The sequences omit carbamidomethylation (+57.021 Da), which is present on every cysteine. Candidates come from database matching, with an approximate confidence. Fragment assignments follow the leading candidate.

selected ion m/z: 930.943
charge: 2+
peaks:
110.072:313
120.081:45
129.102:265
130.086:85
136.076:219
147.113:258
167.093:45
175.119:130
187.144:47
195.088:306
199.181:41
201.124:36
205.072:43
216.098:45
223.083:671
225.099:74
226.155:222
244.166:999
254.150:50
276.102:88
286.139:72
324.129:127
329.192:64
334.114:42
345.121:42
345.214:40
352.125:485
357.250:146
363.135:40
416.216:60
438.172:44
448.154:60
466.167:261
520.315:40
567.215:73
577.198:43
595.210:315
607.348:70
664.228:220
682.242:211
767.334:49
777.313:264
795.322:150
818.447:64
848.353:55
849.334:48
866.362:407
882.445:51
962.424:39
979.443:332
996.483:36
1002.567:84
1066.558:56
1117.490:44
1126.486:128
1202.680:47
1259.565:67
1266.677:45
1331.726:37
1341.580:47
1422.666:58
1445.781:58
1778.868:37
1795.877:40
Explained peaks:
y1 +K	147.113
y2 +P	244.166
y3 +L	357.250
y4 +Y	520.315
y5 +S	607.348
y7 +M[+15.9949]Q	882.445
y9 +AL	1066.558
y11 +SL	1266.677
b2 +[+27.9949]-GH	223.083
b3 +E	352.125
b4 +N	466.167
b5 +E	595.210
b6 +S	682.242
b7 +L	795.322
b8 +A	866.362
b9 +L	979.443
b10 +M[+15.9949]	1126.486
b12 +QS	1341.580
y1-H2O	129.102
y1-NH3	130.086
y2-H2O	226.155
y9-CH4SO	1002.567
y11-CH4SO	1202.680
y12-CH4SO	1331.726
b2-H2O	205.072
b3-H2O	334.114
b4-H2O	448.154
b5-H2O	577.198
b6-H2O	664.228
b7-H2O	777.313
b8-H2O	848.353
b8-NH3	849.334
b9-NH3	962.424
a2	195.088
a3	324.129
a4	438.172
a5	567.215
a7	767.334
int SL	201.124
int QS	216.098
int M[+15.9949]Q	276.102
int M[+15.9949]QS-H2O	345.121
int M[+15.9949]QS	363.135
immonium H	110.072
immonium Y	136.076
What it could be:
* [+27.9949]-GHENESLALM[+15.9949]QSYLPK: 0.90
Mods: formylation on the N-terminus and oxidation on M10; Formula: C80H125N21O28S; Intensity explained: 88%; Cleavages seen: 14 of 15; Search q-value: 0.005; Protein match: 26S proteasome non-ATPase regulatory subunit 1 (LOC118267453, A0A2H1W0Q6); Position in protein: 417-432; Observed mass: 1859.871 Da; Order taken from the database: G1-H2

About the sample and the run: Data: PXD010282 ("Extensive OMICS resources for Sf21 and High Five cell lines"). Species listed for the study: Spodoptera frugiperda and Trichoplusia ni. Experimental condition: strain: Sf21; material: cells; extract: tryptic peptides, high pH reversed-phase prefractionated; method: MaxQuant Andromeda peak list, HCD FTMS. Enzymatic digestion was performed using trypsin. Fragments with a clear isotope pattern were recalculated as singly charged ions.